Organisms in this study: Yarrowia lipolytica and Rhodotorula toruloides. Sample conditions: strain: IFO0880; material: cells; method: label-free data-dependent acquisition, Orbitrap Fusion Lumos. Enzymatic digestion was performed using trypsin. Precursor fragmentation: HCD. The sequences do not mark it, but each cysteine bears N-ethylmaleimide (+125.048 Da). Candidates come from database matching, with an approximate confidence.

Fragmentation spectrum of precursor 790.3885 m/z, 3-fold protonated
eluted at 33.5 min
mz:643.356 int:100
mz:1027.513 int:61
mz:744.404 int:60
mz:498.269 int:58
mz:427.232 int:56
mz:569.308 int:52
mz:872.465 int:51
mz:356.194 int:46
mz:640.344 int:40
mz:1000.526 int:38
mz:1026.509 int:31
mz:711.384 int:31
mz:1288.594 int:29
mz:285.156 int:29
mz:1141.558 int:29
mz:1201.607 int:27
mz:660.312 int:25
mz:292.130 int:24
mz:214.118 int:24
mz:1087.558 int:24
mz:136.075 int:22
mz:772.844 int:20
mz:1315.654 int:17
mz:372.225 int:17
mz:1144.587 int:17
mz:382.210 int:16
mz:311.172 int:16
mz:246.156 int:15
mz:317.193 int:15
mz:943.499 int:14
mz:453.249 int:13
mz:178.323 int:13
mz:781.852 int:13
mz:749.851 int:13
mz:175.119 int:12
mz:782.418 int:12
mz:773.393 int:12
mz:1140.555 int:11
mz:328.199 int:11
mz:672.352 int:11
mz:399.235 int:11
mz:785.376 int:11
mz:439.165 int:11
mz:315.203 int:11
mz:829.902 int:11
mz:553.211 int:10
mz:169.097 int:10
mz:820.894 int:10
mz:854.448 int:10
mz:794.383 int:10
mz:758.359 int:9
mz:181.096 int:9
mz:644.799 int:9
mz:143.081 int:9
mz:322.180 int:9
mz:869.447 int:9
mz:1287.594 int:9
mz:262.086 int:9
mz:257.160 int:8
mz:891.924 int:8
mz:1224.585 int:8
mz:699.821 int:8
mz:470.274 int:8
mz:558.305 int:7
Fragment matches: {"175.119": "y(1)", "246.156": "y(2)", "317.193": "y(3)", "643.356": "y(6)", "322.180": "y(6)^2", "744.404": "y(7)", "872.465": "y(8)", "943.499": "y(9)", "1000.526": "y(10)", "1087.558": "y(11)", "1144.587": "y(12)", "1201.607": "y(13)", "1315.654": "y(14)", "794.383": "y(18)^2", "829.902": "y(19)^2", "143.081": "b(2)", "214.118": "b(3)", "285.156": "b(4)", "356.194": "b(5)", "427.232": "b(6)", "498.269": "b(7)", "569.308": "b(8)", "640.344": "b(9)", "711.384": "b(10)", "782.418": "b(11)", "869.447": "b(12)", "854.448": "y(8)-H2O", "785.376": "y(18)-H2O^2", "820.894": "y(19)-H2O^2", "891.924": "y(21)-H2O^2", "1140.555": "y(28)-H2O^2", "257.160": "a(4)", "328.199": "a(5)", "399.235": "a(6)", "470.274": "a(7)"}
Proposed peptides: {"AAAAAAAAAAASGGANGGSGAQTPTQAAR": "99%"}
Modifications: none; Explained intensity: 65%; Bonds covered: 23 of 28; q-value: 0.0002; Order not shown by the fragments: G13-A15, P24-Q26